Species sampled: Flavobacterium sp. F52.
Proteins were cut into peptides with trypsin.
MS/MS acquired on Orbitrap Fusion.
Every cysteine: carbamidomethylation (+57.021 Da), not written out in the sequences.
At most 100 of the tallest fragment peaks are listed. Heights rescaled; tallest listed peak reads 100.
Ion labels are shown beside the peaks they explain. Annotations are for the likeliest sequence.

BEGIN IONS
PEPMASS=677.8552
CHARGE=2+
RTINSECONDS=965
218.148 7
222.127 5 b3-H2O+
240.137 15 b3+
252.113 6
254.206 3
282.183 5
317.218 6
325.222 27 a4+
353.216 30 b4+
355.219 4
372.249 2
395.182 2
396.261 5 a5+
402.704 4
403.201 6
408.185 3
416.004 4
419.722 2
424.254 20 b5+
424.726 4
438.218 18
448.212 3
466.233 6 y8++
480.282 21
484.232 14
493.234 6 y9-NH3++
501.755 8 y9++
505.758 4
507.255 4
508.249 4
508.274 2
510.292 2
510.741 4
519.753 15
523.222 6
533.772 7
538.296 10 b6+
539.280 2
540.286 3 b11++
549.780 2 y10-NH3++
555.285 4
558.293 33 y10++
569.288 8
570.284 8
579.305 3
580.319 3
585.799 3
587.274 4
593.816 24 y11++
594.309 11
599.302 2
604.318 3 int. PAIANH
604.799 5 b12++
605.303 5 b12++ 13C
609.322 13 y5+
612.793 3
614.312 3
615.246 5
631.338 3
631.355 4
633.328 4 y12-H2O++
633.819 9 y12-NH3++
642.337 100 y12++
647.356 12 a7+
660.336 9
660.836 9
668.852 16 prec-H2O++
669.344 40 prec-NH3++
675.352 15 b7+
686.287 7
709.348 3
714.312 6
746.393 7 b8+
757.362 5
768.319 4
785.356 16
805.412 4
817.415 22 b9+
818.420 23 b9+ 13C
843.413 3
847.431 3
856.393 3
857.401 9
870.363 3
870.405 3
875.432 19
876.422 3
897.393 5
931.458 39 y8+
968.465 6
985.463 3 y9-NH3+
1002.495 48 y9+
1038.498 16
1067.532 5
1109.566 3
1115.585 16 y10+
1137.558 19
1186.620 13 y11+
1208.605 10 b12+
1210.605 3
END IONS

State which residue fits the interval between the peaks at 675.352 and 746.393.
The observed gap, 71.041, agrees with the residue mass of alanine (A), 71.037.

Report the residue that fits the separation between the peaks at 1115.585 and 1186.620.
The gap is 71.035, which matches alanine (A), residue mass 71.037.

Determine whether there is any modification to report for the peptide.
No, there is none to report.

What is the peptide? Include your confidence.
APAIANHAAYVEK
Est. probability: 99%
Alternatives: nothing close

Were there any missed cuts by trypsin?
Count: 0.

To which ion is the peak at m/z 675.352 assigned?
Peak at m/z 675.352, assigned b7+: the first 7 residues (APAIANH), charge 1+.